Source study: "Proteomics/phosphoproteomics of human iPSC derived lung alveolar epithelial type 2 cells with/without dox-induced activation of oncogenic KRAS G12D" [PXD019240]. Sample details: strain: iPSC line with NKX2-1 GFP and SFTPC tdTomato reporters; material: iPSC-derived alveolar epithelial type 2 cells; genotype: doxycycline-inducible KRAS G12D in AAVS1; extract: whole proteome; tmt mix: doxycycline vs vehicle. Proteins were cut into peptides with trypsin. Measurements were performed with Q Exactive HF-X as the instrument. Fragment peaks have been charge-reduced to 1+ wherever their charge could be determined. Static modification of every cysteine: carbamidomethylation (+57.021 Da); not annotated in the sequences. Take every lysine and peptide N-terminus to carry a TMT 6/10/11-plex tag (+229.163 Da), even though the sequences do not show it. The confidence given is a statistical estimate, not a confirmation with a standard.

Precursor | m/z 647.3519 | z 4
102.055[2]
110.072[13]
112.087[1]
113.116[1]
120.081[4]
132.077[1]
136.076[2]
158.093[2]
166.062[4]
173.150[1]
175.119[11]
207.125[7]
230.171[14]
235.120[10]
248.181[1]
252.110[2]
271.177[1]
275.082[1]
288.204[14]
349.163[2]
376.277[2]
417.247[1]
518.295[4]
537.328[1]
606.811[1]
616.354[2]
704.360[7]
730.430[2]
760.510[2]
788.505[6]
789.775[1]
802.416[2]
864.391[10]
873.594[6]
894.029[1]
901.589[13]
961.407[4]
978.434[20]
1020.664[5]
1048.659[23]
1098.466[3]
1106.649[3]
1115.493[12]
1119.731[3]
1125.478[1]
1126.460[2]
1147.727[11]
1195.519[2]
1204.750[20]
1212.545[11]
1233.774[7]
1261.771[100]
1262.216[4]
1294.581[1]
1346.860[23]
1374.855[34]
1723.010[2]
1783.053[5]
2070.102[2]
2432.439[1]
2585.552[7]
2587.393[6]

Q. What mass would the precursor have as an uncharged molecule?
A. 2585.378 Da, obtained as 4 × (m/z − 1.00728).

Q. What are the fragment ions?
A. immonium E = 102.06; immonium H = 110.07; immonium R-NH3 = 112.09; immonium F = 120.08; y1-NH3 = 158.09; y1 = 175.12; int. PH-CO = 207.13; tag ion = 230.17; int. PH = 235.12; int. HN = 252.11; y2-NH3 = 271.18; int. NC = 275.08; y2 = 288.20; int. PHN = 349.16; y3 = 417.25; y4 = 518.30; y6 = 704.36; a3 = 760.51; b3 = 788.51; y7 = 864.39; a4 = 873.59; b4 = 901.59; y8-NH3 = 961.41; y8 = 978.43; a5 = 1020.66; b5 = 1048.66; y9-NH3 = 1098.47; y9 = 1115.49; a6 = 1119.73; b6 = 1147.73; y10-NH3 = 1195.52; b7 = 1204.75; y10 = 1212.55; a8 = 1233.77; b8 = 1261.77; a9 = 1346.86; b9 = 1374.86; b12 = 1723.01

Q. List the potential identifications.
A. SNKIFVGGIPHNCGETELR
Chance of being right: 99%
Alternative assignments: n/a